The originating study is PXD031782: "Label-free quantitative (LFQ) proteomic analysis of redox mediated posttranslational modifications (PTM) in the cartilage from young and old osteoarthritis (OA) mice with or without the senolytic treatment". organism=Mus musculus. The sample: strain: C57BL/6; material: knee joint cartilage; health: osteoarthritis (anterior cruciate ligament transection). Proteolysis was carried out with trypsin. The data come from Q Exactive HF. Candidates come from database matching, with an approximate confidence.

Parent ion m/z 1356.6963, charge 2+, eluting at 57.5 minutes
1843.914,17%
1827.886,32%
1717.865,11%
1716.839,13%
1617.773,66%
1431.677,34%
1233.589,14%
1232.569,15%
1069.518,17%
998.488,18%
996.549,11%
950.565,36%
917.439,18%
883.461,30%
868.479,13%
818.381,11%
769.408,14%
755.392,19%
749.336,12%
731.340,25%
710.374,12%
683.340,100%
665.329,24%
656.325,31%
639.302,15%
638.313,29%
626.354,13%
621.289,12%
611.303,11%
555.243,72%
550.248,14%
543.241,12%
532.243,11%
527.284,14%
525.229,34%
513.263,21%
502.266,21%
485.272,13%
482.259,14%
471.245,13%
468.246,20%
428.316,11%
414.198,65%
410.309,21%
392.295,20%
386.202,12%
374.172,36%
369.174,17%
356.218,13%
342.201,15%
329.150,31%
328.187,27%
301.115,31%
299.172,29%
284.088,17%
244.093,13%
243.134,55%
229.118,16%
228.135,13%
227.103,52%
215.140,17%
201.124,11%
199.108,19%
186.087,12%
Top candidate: LEIGQDLVQVSVAQYADTVKPEFY (99%)
Modified residues: none
Elemental formula: C124H190N28O40
Mass error: +3.2 ppm
Source protein: Collagen alpha-3(VI) chain (Col6a3, E9PWQ3)
Organism: Mus musculus
Precursor neutral mass: 2711.378 Da
Peak identities: int. GQ 186.087, int. PE-CO 199.108, int. TV 201.124, a2 215.140, int. PE 227.103, int. VQ 228.135, int. DL 229.118, b2 243.134, int. QD 244.093, int. IGQ 299.172, int. GQD 301.115, int. DLV 328.187, y2 329.150, b3 356.218, int. PEF 374.172, int. SVAQ 386.202, int. IGQD 414.198, int. KPEF 502.266, y4 555.243, b6-H2O 638.313, b6-NH3 639.302, b6 656.325, y5-H2O 665.329, y5 683.340, b7 769.408, b8 868.479, y7 883.461, b9 996.549, y8 998.488, y9 1069.518, y10 1232.569, y12 1431.677, y14 1617.773, y15 1716.839, y16-NH3 1827.886